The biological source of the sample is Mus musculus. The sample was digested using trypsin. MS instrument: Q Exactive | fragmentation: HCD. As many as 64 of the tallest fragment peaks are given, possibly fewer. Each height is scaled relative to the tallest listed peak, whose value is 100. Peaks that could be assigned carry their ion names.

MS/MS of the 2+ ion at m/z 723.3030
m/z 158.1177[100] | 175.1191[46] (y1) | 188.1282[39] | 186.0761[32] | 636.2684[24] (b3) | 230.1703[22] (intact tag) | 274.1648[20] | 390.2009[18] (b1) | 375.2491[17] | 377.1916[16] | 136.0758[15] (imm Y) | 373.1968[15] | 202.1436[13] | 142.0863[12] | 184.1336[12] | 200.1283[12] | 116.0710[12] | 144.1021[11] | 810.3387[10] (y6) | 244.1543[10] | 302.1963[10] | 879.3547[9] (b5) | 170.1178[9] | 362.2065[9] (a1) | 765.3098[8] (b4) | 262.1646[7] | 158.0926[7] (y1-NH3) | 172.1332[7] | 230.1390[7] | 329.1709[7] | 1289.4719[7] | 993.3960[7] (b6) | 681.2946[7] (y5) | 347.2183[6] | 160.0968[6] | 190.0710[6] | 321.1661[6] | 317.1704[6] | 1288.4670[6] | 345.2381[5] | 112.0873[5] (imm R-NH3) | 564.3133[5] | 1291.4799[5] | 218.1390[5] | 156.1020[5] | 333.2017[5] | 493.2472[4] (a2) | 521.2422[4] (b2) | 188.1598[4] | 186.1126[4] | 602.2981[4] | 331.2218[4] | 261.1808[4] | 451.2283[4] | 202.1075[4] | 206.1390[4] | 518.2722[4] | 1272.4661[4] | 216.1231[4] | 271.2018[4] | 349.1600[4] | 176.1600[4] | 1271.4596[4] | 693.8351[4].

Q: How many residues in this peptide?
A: Peptide length = 9 residues.

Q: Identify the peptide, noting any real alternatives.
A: [+229.1629]-C[+57.0215]MDENNYDR, probability 99%

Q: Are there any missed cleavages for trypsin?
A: None present.

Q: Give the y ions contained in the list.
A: y1, y5 and y6.